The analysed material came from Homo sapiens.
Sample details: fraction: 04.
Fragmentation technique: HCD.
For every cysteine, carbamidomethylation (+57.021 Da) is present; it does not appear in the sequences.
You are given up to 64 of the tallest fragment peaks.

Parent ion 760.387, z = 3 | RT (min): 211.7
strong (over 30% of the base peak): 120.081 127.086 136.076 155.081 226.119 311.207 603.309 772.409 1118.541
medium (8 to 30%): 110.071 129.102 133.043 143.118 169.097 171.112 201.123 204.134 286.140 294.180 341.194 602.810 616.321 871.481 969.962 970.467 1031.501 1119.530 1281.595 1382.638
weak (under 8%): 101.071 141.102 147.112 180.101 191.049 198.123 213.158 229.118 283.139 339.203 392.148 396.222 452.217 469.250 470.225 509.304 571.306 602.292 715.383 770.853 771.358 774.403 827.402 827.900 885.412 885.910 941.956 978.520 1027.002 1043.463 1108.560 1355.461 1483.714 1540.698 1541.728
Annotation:
- 101.071: imm Q
- 110.071: imm H
- 120.081: imm F
- 129.102: a1
- 133.043: imm C(cam)
- 136.076: imm Y
- 143.118: int IG-28
- 147.112: y1
- 171.112: int IG
- 201.123: int ID-28
- 204.134: y2
- 229.118: int ID
- 286.140: int GID
- 341.194: y3
- 452.217: y4-17
- 469.250: y4
- 616.321: y5
- 715.383: y6
- 770.853: y14^2
- 771.358: y14^2 isotope
- 772.409: y7
- 827.402: y15^2
- 827.900: y15^2 isotope
- 871.481: y8
- 969.962: y18^2
- 970.467: y18^2 isotope
- 1031.501: y9
- 1118.541: y10
- 1281.595: y11
- 1382.638: y12
- 1483.714: y13
- 1540.698: y14
Rank 1: [+43.0058]-IAIGIDLGTTYSCVGVFQHGK
Assignment confidence: confident
Matched intensity: 53%; Source protein: Heat shock 70 kDa protein 1-like (HSPA1L, P34931); Taxon: Homo sapiens; Residues the ladder does not order: I1-I3, G4-D6